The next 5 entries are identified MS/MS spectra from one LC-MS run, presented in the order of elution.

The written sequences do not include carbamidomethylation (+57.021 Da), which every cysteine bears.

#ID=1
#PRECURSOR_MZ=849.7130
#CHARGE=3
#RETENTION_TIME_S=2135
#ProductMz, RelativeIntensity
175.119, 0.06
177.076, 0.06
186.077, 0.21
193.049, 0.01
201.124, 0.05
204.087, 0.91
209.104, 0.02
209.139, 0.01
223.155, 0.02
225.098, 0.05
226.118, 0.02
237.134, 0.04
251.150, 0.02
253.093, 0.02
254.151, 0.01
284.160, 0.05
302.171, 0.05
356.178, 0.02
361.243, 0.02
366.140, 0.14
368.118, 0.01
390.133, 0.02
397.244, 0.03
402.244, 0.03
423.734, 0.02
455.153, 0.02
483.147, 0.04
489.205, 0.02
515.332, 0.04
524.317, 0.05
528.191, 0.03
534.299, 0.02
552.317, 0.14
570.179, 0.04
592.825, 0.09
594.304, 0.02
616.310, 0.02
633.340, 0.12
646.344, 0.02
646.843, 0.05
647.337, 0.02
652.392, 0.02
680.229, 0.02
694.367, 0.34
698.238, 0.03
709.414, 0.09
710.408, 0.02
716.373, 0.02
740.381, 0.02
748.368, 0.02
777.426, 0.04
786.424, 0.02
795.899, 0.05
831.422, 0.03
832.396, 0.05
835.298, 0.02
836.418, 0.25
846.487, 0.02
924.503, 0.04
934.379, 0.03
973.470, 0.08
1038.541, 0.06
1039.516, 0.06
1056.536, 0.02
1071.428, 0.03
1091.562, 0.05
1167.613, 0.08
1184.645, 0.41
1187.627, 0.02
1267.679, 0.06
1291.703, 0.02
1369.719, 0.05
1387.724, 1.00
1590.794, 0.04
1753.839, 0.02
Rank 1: SITIHPQFNK carrying about 1362 Da of N-glycan of unsettled composition (90%)
Precursor neutral mass: 2546.117 Da
Fragment matches:
ion	m/z
y5	633.34
b2 +SI	201.12
b3 +T	302.17
b5 +IH	552.32
b7 +PQ	777.43
b8 +F	924.50
b9 +N	1038.54
y5-NH3	616.31
b3-H2O	284.16
b4-H2O	397.24
b5-H2O	534.30
HexNAc-H2O	186.08
HexNAc	204.09
HexHexNAc	366.14
Hex2HexNAc	528.19
Y0(2+)	592.83
Y1(2+)	694.37
Y2(2+)	795.90
Y0	1184.65
Y1	1387.72
Y2	1590.79
internal IH-CO	223.16
internal PQ	226.12
internal IH	251.15

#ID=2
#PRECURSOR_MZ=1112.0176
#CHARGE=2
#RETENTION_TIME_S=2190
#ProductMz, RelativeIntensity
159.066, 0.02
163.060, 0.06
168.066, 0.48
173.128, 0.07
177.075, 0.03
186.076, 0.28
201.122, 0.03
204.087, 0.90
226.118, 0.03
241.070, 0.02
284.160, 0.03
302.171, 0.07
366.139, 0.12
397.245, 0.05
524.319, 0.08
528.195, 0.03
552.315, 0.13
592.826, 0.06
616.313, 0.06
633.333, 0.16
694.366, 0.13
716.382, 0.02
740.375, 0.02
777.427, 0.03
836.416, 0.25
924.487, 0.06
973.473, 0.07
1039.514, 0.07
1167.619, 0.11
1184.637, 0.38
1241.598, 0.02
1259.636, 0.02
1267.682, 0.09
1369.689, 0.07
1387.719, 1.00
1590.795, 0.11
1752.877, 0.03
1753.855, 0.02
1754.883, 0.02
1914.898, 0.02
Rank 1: SITIHPQFNK carrying about 1038 Da of N-glycan of unsettled composition (90%)
Precursor neutral mass: 2222.021 Da
Fragment matches:
ion	m/z
y5	633.33
b2 +SI	201.12
b3 +T	302.17
b5 +IH	552.32
b7 +PQ	777.43
b8 +F	924.49
y5-NH3	616.31
b3-H2O	284.16
b4-H2O	397.25
a2	173.13
a5	524.32
HexNAc-2H2O	168.07
HexNAc-H2O	186.08
HexNAc	204.09
HexHexNAc	366.14
Hex2HexNAc	528.20
Y0(2+)	592.83
Y1(2+)	694.37
Y0	1184.64
Y1	1387.72
Y2	1590.80
Y3	1752.88
Y4	1914.90
internal PQ	226.12

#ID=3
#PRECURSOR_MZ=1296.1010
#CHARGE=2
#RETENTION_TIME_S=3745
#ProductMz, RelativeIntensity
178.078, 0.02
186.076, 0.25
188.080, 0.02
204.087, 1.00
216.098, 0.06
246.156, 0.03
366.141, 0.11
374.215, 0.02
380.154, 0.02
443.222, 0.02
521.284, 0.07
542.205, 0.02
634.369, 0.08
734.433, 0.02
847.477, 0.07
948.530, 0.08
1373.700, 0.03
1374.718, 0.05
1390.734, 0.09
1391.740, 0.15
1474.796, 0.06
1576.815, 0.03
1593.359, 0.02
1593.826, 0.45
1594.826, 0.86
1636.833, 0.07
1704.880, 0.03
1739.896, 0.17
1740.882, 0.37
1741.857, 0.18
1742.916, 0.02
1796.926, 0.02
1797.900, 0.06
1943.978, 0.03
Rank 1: SQNLTNVLFQAR carrying about 1200 Da of N-glycan of unsettled composition (90%)
Precursor neutral mass: 2590.187 Da
Fragment matches:
ion	m/z
y2 +AR	246.16
y3 +Q	374.22
y4 +F	521.28
y5 +L	634.37
y7 +NV	847.48
y8 +T	948.53
b2 +SQ	216.10
b4 +NL	443.22
HexNAc-H2O	186.08
HexNAc	204.09
HexHexNAc	366.14
Y0	1390.73
Y1	1593.83
Y1+Fuc	1739.90
Y1 M+1	1594.83

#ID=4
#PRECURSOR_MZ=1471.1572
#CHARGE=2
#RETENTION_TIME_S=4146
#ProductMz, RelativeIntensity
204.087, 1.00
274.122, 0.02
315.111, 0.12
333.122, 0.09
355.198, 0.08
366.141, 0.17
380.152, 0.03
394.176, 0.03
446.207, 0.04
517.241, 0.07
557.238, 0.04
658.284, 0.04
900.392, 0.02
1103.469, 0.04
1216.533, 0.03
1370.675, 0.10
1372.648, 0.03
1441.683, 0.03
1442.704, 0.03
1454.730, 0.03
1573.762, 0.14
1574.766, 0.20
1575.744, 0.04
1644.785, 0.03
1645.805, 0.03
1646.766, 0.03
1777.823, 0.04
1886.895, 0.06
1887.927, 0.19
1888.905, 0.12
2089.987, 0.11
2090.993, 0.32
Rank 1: ATCIAPLFINQTYSCK carrying about 1054 Da of N-glycan of unsettled composition (90%)
Precursor neutral mass: 2940.300 Da
Fragment matches:
ion	m/z
y3 +SCK	394.18
y4 +Y	557.24
y5 +T	658.28
y7 +NQ	900.39
y11	1370.68
b3 +ATC	333.12
b4 +I	446.21
b5 +A	517.24
b3-H2O	315.11
HexNAc	204.09
HexHexNAc	366.14
Y0	1886.90
Y1	2089.99
internal CI	274.12

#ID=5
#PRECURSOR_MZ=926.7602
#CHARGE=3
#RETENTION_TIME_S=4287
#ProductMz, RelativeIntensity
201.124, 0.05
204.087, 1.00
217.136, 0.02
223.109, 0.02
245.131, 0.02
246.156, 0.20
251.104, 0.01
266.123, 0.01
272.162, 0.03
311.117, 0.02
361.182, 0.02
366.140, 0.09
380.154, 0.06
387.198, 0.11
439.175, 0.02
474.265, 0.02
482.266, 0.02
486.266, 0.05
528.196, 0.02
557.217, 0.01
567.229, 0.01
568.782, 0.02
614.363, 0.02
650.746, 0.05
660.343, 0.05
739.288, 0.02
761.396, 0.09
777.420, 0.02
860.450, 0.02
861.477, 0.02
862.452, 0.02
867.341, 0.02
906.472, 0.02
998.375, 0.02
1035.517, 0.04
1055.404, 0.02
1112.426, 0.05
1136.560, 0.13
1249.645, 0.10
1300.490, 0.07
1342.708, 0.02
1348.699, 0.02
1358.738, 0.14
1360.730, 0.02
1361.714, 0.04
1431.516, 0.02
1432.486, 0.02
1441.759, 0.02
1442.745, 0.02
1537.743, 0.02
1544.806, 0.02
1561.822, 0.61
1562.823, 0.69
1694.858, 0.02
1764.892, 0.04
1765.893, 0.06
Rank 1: TVALNVTWIDAR with an N-glycan of about 1420 Da, composition not settled (90%)
Precursor neutral mass: 2777.259 Da
Fragment matches:
ion	m/z
y2 +AR	246.16
y3 +D	361.18
y4 +I	474.27
y5 +W	660.34
y6 +T	761.40
y7 +V	860.45
b2 +TV	201.12
b3 +A	272.16
b5-NH3	482.27
HexNAc	204.09
HexHexNAc	366.14
Hex2HexNAc	528.20
Y0	1358.74
Y1	1561.82
Y2	1764.89
Y1 M+1	1562.82
Y2 M+1	1765.89

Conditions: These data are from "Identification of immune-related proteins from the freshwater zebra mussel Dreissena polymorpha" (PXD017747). Derived from Dreissena polymorpha. Hemolymph centrifuged into hemocytes (Tri-reagent extraction) and plasma (acetone precipitation); short SDS-PAGE migration, single band, trypsin digestion; nanoLC C18 90 min gradient, Q Exactive HF data-dependent Top20, spectral counting. Digestion of the proteins employed trypsin. Run on Q Exactive HF.